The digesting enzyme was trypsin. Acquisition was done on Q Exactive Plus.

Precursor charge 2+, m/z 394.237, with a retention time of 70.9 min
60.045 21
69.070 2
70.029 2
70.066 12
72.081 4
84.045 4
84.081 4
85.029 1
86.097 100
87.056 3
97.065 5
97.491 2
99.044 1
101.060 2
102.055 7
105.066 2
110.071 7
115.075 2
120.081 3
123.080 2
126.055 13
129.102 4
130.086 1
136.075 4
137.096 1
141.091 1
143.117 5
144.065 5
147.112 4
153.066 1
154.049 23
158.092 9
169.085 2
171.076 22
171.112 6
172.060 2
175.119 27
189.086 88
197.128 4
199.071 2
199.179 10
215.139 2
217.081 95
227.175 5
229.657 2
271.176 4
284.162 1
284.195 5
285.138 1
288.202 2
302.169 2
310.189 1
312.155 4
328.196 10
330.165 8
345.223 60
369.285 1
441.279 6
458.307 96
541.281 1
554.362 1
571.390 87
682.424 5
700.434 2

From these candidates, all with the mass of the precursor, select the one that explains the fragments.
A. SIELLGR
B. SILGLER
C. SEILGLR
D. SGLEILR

Option C: SEILGLR.

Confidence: 0.99
Assignments: a1 60.045; Imm-E-H2O 84.045; Imm-L/I 86.097; Imm-E 102.055; internal-LG-CO 143.117; y1-NH3 158.092; internal-LG 171.112; y1 175.119; a2 189.086; b2-H2O 199.071; internal-IL-CO 199.179; b2 217.081; internal-IL 227.175; y4++ 229.657; y2-NH3 271.176; internal-ILG 284.195; y2 288.202; a3 302.169; b3-H2O 312.155; y3-NH3 328.196; b3 330.165; y3 345.223; y4-NH3 441.279; y4 458.307; y5-NH3 554.362; y5 571.390; y6-H2O 682.424; y6 700.434